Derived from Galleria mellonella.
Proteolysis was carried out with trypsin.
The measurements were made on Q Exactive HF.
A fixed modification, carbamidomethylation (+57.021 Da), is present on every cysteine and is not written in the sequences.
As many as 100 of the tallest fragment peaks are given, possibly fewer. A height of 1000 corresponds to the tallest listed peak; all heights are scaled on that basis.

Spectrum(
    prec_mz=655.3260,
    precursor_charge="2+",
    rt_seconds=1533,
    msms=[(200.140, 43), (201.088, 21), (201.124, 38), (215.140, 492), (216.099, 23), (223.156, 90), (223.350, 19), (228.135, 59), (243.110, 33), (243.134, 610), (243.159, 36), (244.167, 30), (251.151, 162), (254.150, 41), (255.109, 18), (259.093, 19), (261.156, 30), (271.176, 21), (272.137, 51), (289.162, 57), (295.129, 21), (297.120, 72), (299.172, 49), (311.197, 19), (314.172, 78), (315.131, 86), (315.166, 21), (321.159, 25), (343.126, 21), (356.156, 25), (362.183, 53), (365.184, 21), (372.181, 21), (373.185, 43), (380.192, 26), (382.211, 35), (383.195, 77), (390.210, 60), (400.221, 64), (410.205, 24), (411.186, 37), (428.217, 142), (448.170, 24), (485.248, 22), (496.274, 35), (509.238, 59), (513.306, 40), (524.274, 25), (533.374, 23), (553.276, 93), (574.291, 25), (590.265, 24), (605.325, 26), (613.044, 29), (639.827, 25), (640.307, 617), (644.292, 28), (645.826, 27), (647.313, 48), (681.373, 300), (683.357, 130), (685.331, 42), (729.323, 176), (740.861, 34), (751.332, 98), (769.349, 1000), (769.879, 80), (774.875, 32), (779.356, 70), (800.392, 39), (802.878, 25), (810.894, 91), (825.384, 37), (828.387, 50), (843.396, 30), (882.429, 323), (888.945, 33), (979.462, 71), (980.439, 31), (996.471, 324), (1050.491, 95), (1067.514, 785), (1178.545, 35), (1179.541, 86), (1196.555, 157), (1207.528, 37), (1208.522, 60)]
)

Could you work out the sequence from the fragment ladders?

Precursor m/z 655.3260 at 2+ works out to 1308.637 Da neutral mass.

Take water plus a proton (19.018) as the start and read the y series from the C-terminus:
y2 289.162: +270.144 = a gap (could be N + R, in either order)
y3 390.210: +101.048 = T
y4 553.276: +163.066 = Y
y5 640.307: +87.031 = S
y6 769.349: +129.042 = E
y7 882.429: +113.080 = L/I
y8 996.471: +114.042 = N
y9 1067.514: +71.043 = A
y10 1196.555: +129.041 = E
From the end of the y ladder to the whole peptide (MH+): 113.09 = L/I

With a proton (1.007) as the starting point, the b ladder from the N-terminus reads:
b2 243.134: +242.127 = a gap (could be E + L/I, or K + N, in either order)
b3 314.172: +71.038 = A
b4 428.217: +114.045 = N

Partial sequence: LEANLESYT<gap 270.144>. Any L could be I.

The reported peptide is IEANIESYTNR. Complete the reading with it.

NR accounts for the 270.144 gap (calc. 270.144).
Its calculated mass is 1308.631 Da, and the precursor gives 1308.637.

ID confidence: 99%
Peak identities:
int(NI-CO): 200.140
int(EA): 201.088
a2: 215.140
int(TN): 216.099
int(NI): 228.135
b2: 243.134
y2-NH3: 272.137
y2: 289.162
int(EAN-H2O): 297.120
int(ANI): 299.172
b3: 314.172
int(EAN): 315.131
y3-NH3: 373.185
y3: 390.210
a4: 400.221
b4-H2O: 410.205
b4-NH3: 411.186
b4: 428.217
b5-NH3: 524.274
y4: 553.276
y10-NH3^2+: 590.265
y5: 640.307
y6-H2O: 751.332
y6: 769.349
y7: 882.429
y8: 996.471
y9-NH3: 1050.491
y9: 1067.514
y10-H2O: 1178.545
y10-NH3: 1179.541
y10: 1196.555